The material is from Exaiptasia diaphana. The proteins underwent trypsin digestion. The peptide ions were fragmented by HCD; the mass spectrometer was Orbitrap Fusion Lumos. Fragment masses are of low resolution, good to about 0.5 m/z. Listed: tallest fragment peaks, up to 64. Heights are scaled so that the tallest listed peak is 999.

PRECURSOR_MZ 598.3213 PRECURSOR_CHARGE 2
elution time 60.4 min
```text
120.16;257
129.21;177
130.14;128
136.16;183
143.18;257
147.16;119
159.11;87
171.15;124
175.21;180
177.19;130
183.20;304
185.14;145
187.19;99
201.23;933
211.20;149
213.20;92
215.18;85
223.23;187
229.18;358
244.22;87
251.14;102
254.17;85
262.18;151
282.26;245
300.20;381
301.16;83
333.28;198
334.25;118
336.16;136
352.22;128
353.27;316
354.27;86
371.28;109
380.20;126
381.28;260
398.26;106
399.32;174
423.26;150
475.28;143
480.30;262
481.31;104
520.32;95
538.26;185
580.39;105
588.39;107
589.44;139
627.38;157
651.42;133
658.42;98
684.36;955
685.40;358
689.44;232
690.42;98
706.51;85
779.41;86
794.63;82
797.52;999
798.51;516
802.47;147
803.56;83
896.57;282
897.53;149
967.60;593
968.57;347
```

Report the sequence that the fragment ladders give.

Precursor neutral mass is 1194.628 Da (m/z 598.3213, charge state 2+).

y series read C-terminus first; origin at water plus a proton (19.018):
y1 147.16: +128.14 = K/Q
y2 262.18: +115.02 = D
y3 333.28: +71.10 = A
y4 480.30: +147.02 = F
y5 627.38: +147.08 = F
y6 684.36: +56.98 = G
y7 797.52: +113.16 = L/I
y8 896.57: +99.05 = V
y9 967.60: +71.03 = A
Subtracting the last y ion from MH+: 228.04 = a gap that could be D + L/I, or E + V, or M + P, or N + N

The b series is read from the N-terminus and starts from a proton (1.007):
b2 229.18: +228.17 = a gap that could be D + L/I, or E + V, or M + P, or N + N
b3 300.20: +71.02 = A
b4 399.32: +99.12 = V

Reading, N- to C-terminus: <228.17>AVLGFFAD(K/Q) (unresolved stretches are given as masses). Read L as L or I.

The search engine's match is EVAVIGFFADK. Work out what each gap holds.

228.17: EV, 228.111 by calculation
Peptide mass: 1194.628 Da (calculated).

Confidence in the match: 99%
Identified fragments: {"y7": 797.52, "y6": 684.36, "a2": 201.23, "y9": 967.60, "y7 isotope": 798.51, "b3": 300.20, "b2": 229.18, "y6 isotope": 685.40, "y9 isotope": 968.57, "y8": 896.57, "y4": 480.30, "b4-H2O": 381.28, "Imm-F": 120.16, "b3-H2O": 282.26, "y3": 333.28, "y1-H2O": 129.21, "b4": 399.32, "y5": 627.38, "y2": 262.18, "y8 isotope": 897.53, "b2-H2O": 211.20, "precursor-H2O++": 589.44, "y1": 147.16, "a4": 371.28, "y4 isotope": 481.31, "y2-H2O": 244.22}